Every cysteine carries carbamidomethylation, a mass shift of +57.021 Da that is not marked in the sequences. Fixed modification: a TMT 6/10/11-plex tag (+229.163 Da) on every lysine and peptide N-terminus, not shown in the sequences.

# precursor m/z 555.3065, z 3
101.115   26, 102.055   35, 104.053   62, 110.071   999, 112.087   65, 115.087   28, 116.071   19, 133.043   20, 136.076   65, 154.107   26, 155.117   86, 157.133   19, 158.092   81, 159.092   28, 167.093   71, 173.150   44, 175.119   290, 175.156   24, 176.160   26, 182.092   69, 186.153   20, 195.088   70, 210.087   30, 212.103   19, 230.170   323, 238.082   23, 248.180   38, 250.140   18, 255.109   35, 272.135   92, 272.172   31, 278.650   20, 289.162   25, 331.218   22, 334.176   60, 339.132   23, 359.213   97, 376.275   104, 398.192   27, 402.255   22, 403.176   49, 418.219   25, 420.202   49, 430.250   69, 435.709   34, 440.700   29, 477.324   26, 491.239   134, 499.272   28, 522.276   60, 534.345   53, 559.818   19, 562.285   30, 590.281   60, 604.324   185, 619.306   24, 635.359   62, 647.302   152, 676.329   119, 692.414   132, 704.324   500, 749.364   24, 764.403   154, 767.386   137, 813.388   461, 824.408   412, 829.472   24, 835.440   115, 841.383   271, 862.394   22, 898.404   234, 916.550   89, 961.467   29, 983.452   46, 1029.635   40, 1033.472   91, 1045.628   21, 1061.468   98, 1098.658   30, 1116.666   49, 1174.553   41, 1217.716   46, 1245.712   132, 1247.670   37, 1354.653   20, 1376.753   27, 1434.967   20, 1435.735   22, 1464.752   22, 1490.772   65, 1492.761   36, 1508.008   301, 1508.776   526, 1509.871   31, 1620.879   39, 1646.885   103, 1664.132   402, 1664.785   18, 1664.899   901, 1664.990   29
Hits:
- EYIEAHGTGTK, very likely
PTMs: only the fixed ones
Chemical formula: C68[13C]8H120N16[15N]2O23
Theoretical neutral mass: 1662.8983 Da
Precursor error: -0.4 ppm
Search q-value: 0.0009
Protein's organism: Homo sapiens
Precursor neutral mass: 1662.898 Da
Cleavage: one end was not made by the enzyme
Residues the ladder does not order: G7-T8
What each peak is: 376.28 = y1 +K, 477.32 = y2 +T, 534.35 = y3 +G, 692.41 = y5 +GT, 829.47 = y6 +H, 359.21 = b1 +E, 522.28 = b2 +Y, 635.36 = b3 +I, 764.40 = b4 +E, 835.44 = b5 +A, 331.22 = a1, 102.06 = imm(E), 110.07 = imm(H), 136.08 = imm(Y), 230.17 = intact tag

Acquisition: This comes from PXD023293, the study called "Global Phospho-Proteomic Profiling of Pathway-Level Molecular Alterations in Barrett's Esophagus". Species of origin: Homo sapiens. Conditions of this sample: material: esophageal biopsy; multiplexed: Barrett's esophagus, paired adjacent normal and non-Barrett's control biopsies. Proteins were digested with trypsin. Instrument = Q Exactive HF-X. Fragment peaks have been charge-reduced to 1+ wherever their charge could be determined.